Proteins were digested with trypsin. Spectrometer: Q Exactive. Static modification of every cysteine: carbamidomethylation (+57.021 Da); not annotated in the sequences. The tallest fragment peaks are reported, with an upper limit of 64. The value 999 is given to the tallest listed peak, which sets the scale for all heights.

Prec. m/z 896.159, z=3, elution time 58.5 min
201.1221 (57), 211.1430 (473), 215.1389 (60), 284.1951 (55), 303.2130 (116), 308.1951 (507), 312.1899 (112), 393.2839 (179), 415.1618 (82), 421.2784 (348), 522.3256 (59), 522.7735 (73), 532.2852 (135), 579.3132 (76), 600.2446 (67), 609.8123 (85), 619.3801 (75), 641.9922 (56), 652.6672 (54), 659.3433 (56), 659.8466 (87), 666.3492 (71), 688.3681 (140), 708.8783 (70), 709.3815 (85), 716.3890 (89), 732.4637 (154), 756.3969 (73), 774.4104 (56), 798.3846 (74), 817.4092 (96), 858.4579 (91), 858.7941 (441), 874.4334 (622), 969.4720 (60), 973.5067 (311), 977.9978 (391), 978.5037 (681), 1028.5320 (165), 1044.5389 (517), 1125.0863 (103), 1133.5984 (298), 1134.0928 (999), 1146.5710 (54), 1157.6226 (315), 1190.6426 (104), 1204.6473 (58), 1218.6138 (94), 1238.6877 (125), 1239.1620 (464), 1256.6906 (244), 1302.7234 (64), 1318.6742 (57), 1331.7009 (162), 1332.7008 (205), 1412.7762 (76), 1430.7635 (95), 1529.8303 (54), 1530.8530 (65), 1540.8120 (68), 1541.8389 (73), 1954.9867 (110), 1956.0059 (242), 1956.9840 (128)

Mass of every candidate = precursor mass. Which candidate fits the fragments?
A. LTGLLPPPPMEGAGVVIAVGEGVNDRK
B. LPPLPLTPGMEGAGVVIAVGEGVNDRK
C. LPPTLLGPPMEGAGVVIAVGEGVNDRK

The peptide is LPPLPLTPGMEGAGVVIAVGEGVNDRK (B). b and y ion matches: 16 for A, 23 for B and 19 for C.

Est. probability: 99%
Marked peaks:
978.50 → y20++ isotope
874.43 → y8
1044.54 → y10
308.20 → b3
211.14 → b2
978.00 → y20++
421.28 → b4
1157.62 → y11
973.51 → y9
1133.60 → y23++
1256.69 → y12
1956.01 → y20 isotope
1332.70 → b14 isotope
393.28 → a4
1028.53 → y21++
1331.70 → b14
732.46 → b7
688.37 → y6
532.29 → y4
303.21 → y2
312.19 → PLT internal
1954.99 → y20
1125.09 → y23-NH3++
817.41 → y7
1430.76 → b15
858.46 → y26+++
415.16 → PGME internal
1412.78 → y14
579.31 → y11++
619.38 → PPLPLT internal
522.77 → y10++
215.14 → LT internal
522.33 → PLPLT internal
284.20 → VIA internal
1529.83 → b16